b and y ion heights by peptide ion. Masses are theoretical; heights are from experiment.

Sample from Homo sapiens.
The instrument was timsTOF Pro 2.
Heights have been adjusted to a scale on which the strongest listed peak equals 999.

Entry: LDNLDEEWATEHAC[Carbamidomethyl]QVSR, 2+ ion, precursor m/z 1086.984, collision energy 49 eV
343.1612 696 b3
456.2453 273 b4
489.2780 163 y4
571.2722 200 b5
649.3086 190 y5
700.3148 253 b6
720.3458 430 y6
829.3574 246 b7
857.4047 303 y7
986.4473 200 y8
1015.4367 130 b8
1086.4739 186 b9
1087.4949 999 y9
1158.5320 260 y10
1316.5641 200 b11
1344.6113 173 y11

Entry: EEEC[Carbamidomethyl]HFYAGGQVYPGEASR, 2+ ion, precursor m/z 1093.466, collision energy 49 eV
262.1510 203 y2
519.2521 709 y5
616.3049 784 y6
685.2246 558 b5
779.3682 697 y7
832.2930 459 b6
878.4366 552 y8
995.3564 999 b7
1063.5167 285 y10
1066.3934 395 b8
1120.5382 285 y11
1191.5753 465 y12
1308.4950 720 b11
1354.6385 58 y13
1570.6267 226 b13

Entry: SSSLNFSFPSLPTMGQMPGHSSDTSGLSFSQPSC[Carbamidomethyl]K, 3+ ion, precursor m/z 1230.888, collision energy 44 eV
375.1874 371 b4
489.2303 999 b5
491.2282 395 y4
619.2868 457 y5
636.2988 357 b6
706.3188 471 y6
707.3194 323 y13++
723.3308 728 b7
853.3873 514 y7
870.3992 228 b8
939.9180 342 y18++
940.4193 571 y8
1005.4382 642 y19++
1054.4840 205 b10
1096.0010 452 b21++
1097.9783 419 y21++
1110.5248 442 y10
1167.5681 281 b11
1197.5569 423 y11
1262.5487 290 y24++
1298.6045 400 y12
1319.5811 604 b26++
1411.1332 461 y27++
1413.6315 666 y13
1528.1833 323 y29++
1601.7175 514 y30++